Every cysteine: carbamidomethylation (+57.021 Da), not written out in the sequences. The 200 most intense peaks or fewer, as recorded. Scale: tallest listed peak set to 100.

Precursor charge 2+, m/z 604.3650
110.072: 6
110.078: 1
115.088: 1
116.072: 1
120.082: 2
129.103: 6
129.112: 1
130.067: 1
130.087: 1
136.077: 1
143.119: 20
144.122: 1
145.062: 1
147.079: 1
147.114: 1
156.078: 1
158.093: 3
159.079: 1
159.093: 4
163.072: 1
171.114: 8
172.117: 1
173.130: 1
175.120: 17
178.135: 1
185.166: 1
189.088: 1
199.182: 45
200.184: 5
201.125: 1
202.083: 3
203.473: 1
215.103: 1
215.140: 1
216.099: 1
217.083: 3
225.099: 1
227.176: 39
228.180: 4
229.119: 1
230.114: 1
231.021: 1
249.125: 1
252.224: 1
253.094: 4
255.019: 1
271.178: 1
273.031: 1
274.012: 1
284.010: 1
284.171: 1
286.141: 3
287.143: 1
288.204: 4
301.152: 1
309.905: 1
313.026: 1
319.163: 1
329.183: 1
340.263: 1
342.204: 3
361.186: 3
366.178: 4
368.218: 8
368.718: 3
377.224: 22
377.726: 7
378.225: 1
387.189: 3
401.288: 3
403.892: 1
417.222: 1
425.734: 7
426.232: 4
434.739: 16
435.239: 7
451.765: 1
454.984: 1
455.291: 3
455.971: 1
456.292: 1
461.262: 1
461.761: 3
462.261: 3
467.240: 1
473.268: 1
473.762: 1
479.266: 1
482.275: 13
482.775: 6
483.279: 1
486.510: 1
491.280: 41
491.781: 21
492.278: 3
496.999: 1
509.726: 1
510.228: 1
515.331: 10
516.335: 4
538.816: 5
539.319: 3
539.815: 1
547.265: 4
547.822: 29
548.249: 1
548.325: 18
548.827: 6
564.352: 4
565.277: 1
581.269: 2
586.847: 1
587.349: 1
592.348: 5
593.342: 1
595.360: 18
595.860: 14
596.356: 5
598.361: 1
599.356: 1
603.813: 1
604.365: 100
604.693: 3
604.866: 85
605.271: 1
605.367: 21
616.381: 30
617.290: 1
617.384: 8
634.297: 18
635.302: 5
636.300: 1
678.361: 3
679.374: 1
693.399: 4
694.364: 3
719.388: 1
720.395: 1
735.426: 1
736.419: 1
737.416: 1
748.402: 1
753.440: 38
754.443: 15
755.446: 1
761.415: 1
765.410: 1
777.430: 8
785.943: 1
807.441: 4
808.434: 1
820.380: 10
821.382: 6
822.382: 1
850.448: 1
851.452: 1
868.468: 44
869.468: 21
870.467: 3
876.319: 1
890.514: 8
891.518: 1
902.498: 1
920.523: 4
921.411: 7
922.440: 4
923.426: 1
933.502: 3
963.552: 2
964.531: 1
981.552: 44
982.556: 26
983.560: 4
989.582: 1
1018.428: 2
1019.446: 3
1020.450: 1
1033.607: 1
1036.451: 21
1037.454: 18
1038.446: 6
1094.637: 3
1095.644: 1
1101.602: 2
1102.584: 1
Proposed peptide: LLLN[Deamidated]HTNILR
Certainty: confident, 99%
PTMs: deamidation on N4
Precursor mass error: +5.8 ppm
Explained intensity: 77%
Bond coverage: 9 of 9
From protein: NADP-dependent oxidoreductase domain-containing protein 1 (NOXRED1, Q6NXP6)
Position in protein: 180-189
Protein's organism: Homo sapiens
Precursor neutral mass: 1206.715 Da
What each peak is:
* 175.120 = y1 +R
* 288.204 = y2 +L
* 401.288 = y3 +I
* 515.331 = y4 +N
* 616.381 = y5 +T
* 753.440 = y6 +H
* 377.224 = y6^2
* 868.468 = y7 +N[Deamidated]
* 434.739 = y7^2
* 981.552 = y8 +L
* 491.280 = y8^2
* 1094.637 = y9 +L
* 547.822 = y9^2
* 227.176 = b2 +LL
* 340.263 = b3 +L
* 455.291 = b4 +N[Deamidated]
* 592.348 = b5 +H
* 693.399 = b6 +T
* 807.441 = b7 +N
* 920.523 = b8 +I
* 1033.607 = b9 +L
* 158.093 = y1-NH3
* 271.178 = y2-NH3
* 599.356 = y5-NH3
* 735.426 = y6-H2O
* 736.419 = y6-NH3
* 368.218 = y6-H2O^2
* 425.734 = y7-H2O^2
* 964.531 = y8-NH3
* 482.275 = y8-H2O^2
* 538.816 = y9-H2O^2
* 451.765 = b8-H2O^2
* 199.182 = a2
* 564.352 = a5
* 595.360 = precursor-H2O^2
* 604.365 = precursor^2
* 201.125 = internal-LN[Deamidated]-CO
* 216.099 = internal-TN
* 225.099 = internal-N[Deamidated]H-CO
* 229.119 = internal-LN[Deamidated]
* 253.094 = internal-N[Deamidated]H
* 329.183 = internal-TNI
* 342.204 = internal-LLN[Deamidated]
* 366.178 = internal-LN[Deamidated]H
* 479.266 = internal-LLN[Deamidated]H
* 110.072 = H immonium
* 200.184 = a2 13C
* 228.180 = b2 13C
* 368.718 = y6-H2O^2 13C
* 377.726 = y6^2 13C
* 378.225 = y6^2 13C2
* 426.232 = y7-H2O^2 13C
* 435.239 = y7^2 13C
* 456.292 = b4 13C
* 482.775 = y8-H2O^2 13C
* 483.279 = y8-H2O^2 13C2
* 491.781 = y8^2 13C
* 516.335 = y4 13C
* 539.319 = y9-H2O^2 13C
* 548.325 = y9^2 13C
* 548.827 = y9^2 13C2
* 595.860 = precursor-H2O^2 13C
* 596.356 = precursor-H2O^2 13C2
* 604.866 = precursor^2 13C
* 605.367 = precursor^2 13C2
* 617.384 = y5 13C
* 737.416 = y6-NH3 13C
* 754.443 = y6 13C
* 755.446 = y6 13C2
* 869.468 = y7 13C
* 870.467 = y7 13C2
* 982.556 = y8 13C
* 983.560 = y8 13C2
* 1095.644 = y9 13C

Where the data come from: Sample source (organism): Homo sapiens. The proteins underwent trypsin digestion. Method used for fragmentation: HCD.